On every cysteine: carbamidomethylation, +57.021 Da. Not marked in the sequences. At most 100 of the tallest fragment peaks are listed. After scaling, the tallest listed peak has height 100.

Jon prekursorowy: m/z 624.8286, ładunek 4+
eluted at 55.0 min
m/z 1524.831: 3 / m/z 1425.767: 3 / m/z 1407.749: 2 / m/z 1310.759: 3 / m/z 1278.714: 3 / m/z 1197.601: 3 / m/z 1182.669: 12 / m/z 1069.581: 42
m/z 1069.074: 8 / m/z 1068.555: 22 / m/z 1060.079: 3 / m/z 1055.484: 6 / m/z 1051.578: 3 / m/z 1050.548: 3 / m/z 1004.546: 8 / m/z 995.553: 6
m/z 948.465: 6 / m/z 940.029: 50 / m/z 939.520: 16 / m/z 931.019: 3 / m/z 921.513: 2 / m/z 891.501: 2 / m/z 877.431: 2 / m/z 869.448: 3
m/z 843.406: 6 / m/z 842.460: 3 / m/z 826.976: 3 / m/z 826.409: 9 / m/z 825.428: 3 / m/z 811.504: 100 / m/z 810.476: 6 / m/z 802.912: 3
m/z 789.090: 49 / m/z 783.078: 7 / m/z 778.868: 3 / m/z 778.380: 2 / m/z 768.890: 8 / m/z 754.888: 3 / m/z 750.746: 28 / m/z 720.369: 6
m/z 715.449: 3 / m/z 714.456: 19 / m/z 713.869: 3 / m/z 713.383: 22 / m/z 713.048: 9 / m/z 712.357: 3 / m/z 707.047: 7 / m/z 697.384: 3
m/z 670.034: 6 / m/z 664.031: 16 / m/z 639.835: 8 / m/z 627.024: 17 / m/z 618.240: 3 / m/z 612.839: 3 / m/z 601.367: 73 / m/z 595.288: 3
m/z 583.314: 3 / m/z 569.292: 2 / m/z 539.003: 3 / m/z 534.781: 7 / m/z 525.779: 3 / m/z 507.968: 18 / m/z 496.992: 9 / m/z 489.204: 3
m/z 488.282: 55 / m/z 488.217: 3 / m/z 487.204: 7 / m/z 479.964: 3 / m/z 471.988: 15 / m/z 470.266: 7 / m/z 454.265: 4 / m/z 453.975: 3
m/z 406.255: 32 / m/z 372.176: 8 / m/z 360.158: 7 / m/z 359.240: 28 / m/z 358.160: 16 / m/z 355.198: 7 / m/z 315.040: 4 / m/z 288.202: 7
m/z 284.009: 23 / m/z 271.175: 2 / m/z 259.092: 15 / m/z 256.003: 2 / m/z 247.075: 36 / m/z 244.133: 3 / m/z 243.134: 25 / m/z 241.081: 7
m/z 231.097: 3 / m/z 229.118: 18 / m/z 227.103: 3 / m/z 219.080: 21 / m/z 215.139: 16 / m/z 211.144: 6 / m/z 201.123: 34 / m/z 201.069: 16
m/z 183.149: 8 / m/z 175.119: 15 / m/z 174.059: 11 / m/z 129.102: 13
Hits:
- MDLEEPEKVDKLQ[+0.9840]EPLLEALR | 99%
PTMs: deamidation on Q13
Calculated monoisotopic mass: 2495.2829 Da
Matched intensity: 75%
Precursor neutral mass: 2495.285 Da
Residues whose order the peaks leave open: K8-D10
Fragment ions: y1 = 175.119, y2 = 288.202, y3 = 359.240, y4 = 488.282, y5 = 601.367, y6 = 714.456, y7 = 811.504, y7^2 = 406.255, y9 = 1069.581, y10 = 1182.669, y11 = 1310.759, y14^2 = 826.976, y15^2 = 891.501, y16^2 = 940.029, y16^3 = 627.024, y17^2 = 1004.546, y17^3 = 670.034, y18^2 = 1069.074, y18^3 = 713.048, y19^3 = 750.746, y20^3 = 789.090, b2 = 247.075, b3 = 360.158, b4 = 489.204, b5 = 618.240, b13^2 = 778.868, b14^2 = 843.406, b16^2 = 948.465, y2-NH3 = 271.175, y4-H2O = 470.266, y9-H2O = 1051.578, y16-H2O^2 = 931.019, y17-H2O^2 = 995.553, y18-H2O^2 = 1060.079, a2 = 219.080, internal PL-CO = 183.149, internal DL-CO = 201.123, internal PL = 211.144, internal LE-CO = 215.139, internal EP = 227.103, internal DL = 229.118, internal EE-CO = 231.097, internal EE-H2O = 241.081, internal LE = 243.134, internal EE = 259.092, internal PEK = 355.198, internal DLE = 358.160, internal LEE = 372.176, internal PEKV = 454.265, internal DLEE = 487.204, internal PEKVD = 569.292, internal PEKVDK = 697.384, y18^3 iso1 = 713.383

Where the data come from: The material is from Homo sapiens. Proteins were cut into peptides with trypsin. The experiment used HCD for fragmentation.